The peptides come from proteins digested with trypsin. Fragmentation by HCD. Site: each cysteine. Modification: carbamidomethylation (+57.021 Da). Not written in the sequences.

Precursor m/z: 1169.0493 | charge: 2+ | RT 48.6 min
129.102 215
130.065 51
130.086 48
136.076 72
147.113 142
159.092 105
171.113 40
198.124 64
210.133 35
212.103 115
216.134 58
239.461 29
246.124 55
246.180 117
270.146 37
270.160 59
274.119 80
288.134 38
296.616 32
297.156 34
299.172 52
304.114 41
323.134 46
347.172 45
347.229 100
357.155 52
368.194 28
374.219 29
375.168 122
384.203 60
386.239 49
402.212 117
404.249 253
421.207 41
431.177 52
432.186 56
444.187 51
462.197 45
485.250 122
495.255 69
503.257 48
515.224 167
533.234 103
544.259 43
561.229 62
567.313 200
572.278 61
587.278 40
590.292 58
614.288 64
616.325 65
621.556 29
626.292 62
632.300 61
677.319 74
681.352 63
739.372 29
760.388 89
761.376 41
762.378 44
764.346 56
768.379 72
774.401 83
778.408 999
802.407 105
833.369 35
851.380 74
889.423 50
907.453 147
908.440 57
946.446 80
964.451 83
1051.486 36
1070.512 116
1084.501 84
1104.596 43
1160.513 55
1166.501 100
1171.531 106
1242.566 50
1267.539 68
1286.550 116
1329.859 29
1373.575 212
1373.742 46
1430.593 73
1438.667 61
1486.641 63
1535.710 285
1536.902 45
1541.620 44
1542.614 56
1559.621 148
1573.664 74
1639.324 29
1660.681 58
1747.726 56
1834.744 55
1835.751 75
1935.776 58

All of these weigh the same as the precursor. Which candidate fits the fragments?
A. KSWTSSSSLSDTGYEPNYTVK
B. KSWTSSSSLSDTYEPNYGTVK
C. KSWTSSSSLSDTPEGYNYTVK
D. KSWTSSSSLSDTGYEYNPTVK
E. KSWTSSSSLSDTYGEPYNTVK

It is B, KSWTSSSSLSDTYEPNYGTVK. Counting the matched b and y ions gives 12 for A, 17 for B, 12 for C, 12 for D and 13 for E.

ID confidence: 0.99
What each peak is: {"129.10": "y1-H2O", "130.09": "y1-NH3", "136.08": "immonium Y", "147.11": "y1", "159.09": "immonium W", "198.12": "b2-H2O", "212.10": "internal PN", "216.13": "b2", "246.12": "internal SW-CO", "246.18": "y2", "274.12": "internal SW", "288.13": "internal WT", "304.11": "internal SDT", "347.23": "y3", "357.16": "internal SWT-H2O", "374.22": "a3", "375.17": "internal SWT", "384.20": "b3-H2O", "386.24": "y4-H2O", "402.21": "b3", "404.25": "y4", "421.21": "internal YGTV", "432.19": "internal PNYG", "462.20": "internal SWTS", "485.25": "b4-H2O", "503.26": "b4", "533.23": "internal PNYGT", "567.31": "y5", "572.28": "b5-H2O", "590.29": "b5", "632.30": "internal PNYGTV", "677.32": "b6", "681.35": "y6", "760.39": "y7-H2O", "761.38": "y7-NH3", "764.35": "b7", "778.41": "y7", "833.37": "b8-H2O", "851.38": "b8", "907.45": "y8", "946.45": "b9-H2O", "1051.49": "b10", "1070.51": "y9", "1160.51": "prec-NH3^2+"}